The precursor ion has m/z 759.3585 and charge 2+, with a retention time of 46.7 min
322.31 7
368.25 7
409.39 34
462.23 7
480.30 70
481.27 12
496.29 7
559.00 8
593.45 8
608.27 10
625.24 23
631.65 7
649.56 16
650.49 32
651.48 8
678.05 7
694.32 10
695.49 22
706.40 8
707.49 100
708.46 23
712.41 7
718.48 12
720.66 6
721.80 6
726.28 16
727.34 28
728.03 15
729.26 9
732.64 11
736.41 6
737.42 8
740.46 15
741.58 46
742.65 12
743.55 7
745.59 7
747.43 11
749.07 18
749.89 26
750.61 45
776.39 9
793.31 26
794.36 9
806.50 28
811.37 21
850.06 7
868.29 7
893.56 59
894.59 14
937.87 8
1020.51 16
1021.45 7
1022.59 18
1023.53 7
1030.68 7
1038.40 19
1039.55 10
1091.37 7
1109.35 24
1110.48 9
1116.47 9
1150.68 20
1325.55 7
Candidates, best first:
1. YGM[Oxidation]QESVGGIASFR: confident
Error: +2.9 ppm
Explained intensity: 63%
Cleavages seen: 12 of 13
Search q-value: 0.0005
From protein: Transglutaminase-like domain-containing protein (A0A8W8ILL9)
Residues: 913-926
Protein's organism: Magallana gigas
Precursor neutral mass: 1516.702 Da
Assignments: y2 322.31; b3 368.25; y3 409.39; y4-H2O 462.23; y4 480.30; y4 iso1 481.27; b4 496.29; y5 593.45; b5-NH3 608.27; b5 625.24; y12^2 649.56; y6 650.49; y6 iso1 651.48; y13^2 678.05; b6-H2O 694.32; y7 707.49; y7 iso1 708.46; b6 712.41; parent-H2O^2 750.61; b7-H2O 793.31; y8 806.50; b7 811.37; b8 868.29; y9 893.56; y9 iso1 894.59; b10-H2O 1020.51; y10 1022.59; y10 iso1 1023.53; b10 1038.40; b10 iso1 1039.55; y11 1150.68; b13-H2O 1325.55

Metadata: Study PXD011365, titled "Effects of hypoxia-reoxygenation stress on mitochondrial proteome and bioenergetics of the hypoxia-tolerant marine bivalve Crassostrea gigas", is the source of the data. In terms of species, the sample is from Magallana gigas. Experimental condition: material: gill mitochondria. Protease used: trypsin. Fragmentation used: CID. Fragment masses are of low resolution, good to about 0.5 m/z.